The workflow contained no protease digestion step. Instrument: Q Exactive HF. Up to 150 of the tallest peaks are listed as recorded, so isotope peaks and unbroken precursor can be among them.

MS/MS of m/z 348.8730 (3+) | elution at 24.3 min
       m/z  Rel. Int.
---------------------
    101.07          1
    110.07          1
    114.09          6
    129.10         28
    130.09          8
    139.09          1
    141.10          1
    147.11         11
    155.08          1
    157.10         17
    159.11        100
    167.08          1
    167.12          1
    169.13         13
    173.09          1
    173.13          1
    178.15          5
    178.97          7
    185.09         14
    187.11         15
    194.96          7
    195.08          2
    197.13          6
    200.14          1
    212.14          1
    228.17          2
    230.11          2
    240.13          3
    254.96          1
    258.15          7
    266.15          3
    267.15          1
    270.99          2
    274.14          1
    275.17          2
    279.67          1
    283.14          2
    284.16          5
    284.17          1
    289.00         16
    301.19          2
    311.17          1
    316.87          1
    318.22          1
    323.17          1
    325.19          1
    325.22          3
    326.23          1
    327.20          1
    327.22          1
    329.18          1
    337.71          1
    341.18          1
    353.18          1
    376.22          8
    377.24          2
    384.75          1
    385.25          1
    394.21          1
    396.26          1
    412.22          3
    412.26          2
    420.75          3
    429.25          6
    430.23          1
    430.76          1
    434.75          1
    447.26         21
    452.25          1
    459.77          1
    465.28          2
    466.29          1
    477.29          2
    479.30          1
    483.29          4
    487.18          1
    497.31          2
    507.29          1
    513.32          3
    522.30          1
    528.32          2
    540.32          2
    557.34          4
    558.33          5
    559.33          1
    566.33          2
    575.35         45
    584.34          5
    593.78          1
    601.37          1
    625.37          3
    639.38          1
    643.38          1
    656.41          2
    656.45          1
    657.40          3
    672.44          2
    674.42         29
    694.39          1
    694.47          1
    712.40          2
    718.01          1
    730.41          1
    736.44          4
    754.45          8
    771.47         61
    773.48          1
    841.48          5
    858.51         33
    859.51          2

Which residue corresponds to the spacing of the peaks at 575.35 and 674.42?
The gap is 99.07, which matches valine (V), residue mass 99.07.

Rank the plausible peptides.
SVSPVKATQK
Est. probability: 0.99
Not ruled out: none in contention

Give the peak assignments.
101.07 Q immonium; 129.10 y1-18; 130.09 y1-17; 147.11 y1; 155.08 int AT-18; 157.10 int SP-28; 159.11 a2; 167.08 int SP-18; 169.13 int PV-28; 173.09 int AT; 185.09 int SP; 187.11 b2; 197.13 int PV; 200.14 int KA; 228.17 int VK; 230.11 int TQ; 258.15 y2-17; 266.15 int VSP-18; 267.15 int VSP-18 iso1; 274.14 b3; 275.17 y2; 279.67 y5-17^2; 284.16 int VSP; 301.19 int KAT; 325.22 int PVK; 326.23 int PVK iso1; 337.71 y6^2; 353.18 b4-18; 376.22 y3; 377.24 y7-18^2; 396.26 int PVKA; 412.26 int SPVK; 420.75 y8-18^2; 429.25 y4-18; 430.23 y4-17; 447.26 y4; 452.25 b5-18; 497.31 int PVKAT; 557.34 y5-18; 558.33 y5-17; 559.33 y5-17 iso1; 575.35 y5; 625.37 int PVKATQ; 656.41 y6-18; 657.40 y6-17; 674.42 y6; 754.45 y7-17; 771.47 y7; 841.48 y8-17; 858.51 y8; 859.51 y8 iso1

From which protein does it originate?
GAS2-like protein 3 (GAS2L3, Q86XJ1), residues 568 to 577.

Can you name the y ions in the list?
y1, y2, y3, y4, y5, y6, y7 and y8.